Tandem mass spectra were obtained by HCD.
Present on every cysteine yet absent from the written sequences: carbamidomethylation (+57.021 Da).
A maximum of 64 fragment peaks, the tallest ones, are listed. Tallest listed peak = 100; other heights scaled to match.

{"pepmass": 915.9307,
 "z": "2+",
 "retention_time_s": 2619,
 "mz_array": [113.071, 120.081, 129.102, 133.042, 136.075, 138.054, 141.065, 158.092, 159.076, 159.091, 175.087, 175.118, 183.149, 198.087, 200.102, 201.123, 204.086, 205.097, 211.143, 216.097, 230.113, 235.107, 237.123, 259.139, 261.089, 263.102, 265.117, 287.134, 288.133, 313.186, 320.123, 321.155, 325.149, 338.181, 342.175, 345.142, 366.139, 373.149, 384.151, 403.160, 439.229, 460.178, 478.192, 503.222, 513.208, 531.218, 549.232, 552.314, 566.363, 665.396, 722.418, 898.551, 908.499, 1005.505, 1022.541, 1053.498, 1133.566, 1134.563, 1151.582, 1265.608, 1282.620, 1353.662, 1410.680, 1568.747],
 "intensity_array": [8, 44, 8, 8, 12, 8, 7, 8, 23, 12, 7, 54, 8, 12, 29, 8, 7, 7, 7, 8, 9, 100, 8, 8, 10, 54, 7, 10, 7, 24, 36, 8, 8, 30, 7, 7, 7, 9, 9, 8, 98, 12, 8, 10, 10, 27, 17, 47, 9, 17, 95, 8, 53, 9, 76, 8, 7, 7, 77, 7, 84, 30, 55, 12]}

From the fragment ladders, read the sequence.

Precursor: m/z 915.9307; charge: 2+; neutral mass: 1829.847 Da.

y-ion series, C-terminus onward, starting at 19.018 (water plus a proton):
y1 175.118: +156.100 = R
y2 338.181: +163.063 = Y
y3 439.229: +101.048 = T
y4 552.314: +113.085 = L/I
y5 665.396: +113.082 = L/I
y6 722.418: +57.022 = G
y7 908.499: +186.081 = W
y8 1022.541: +114.042 = N
y9 1151.582: +129.041 = E
y10 1282.620: +131.038 = M
y11 1353.662: +71.042 = A
y12 1410.680: +57.018 = G
y14 1568.747: +158.067 = a gap that fits A + S, or G + T (order open)
The whole peptide (MH+) lies 262.11 above the last y ion, matching a gap that fits D + F (order open)

The b series goes from the N-terminus, and its starting value is a proton (1.007):
b2 263.102: +262.095 = a gap that fits D + F, or M + M (order open)
b3 320.123: +57.021 = G
b5 478.192: +158.069 = a gap that fits A + S, or G + T (order open)
b6 549.232: +71.040 = A

From b 320.123, y 1410.680 and the neutral mass: 101.06 = T

What the steps support is {262.095}GTGAMENWGLLTYR; they leave the rest open. L is written for L/I.

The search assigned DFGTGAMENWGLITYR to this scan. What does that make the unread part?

262.095 = DF (calculated 262.095)
Whole peptide: calculated 1829.841 Da, measured 1829.847.

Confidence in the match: high
Annotation:
120.081 imm(F)
136.075 imm(Y)
141.065 internal GT-H2O
158.092 y1-NH3
159.076 internal GT
159.091 imm(W)
175.118 y1
198.087 internal GTG-H2O
205.097 internal FG
216.097 internal GTG
230.113 internal TGA
235.107 a2
237.123 internal TY-CO
261.089 internal ME
263.102 b2
265.117 internal TY
287.134 internal GTGA
320.123 b3
321.155 y2-NH3
338.181 y2
403.160 b4-H2O
439.229 y3
460.178 b5-H2O
478.192 b5
531.218 b6-H2O
549.232 b6
552.314 y4
665.396 y5
722.418 y6
908.499 y7
1005.505 y8-NH3
1022.541 y8
1133.566 y9-H2O
1134.563 y9-NH3
1151.582 y9
1282.620 y10
1353.662 y11
1410.680 y12
1568.747 y14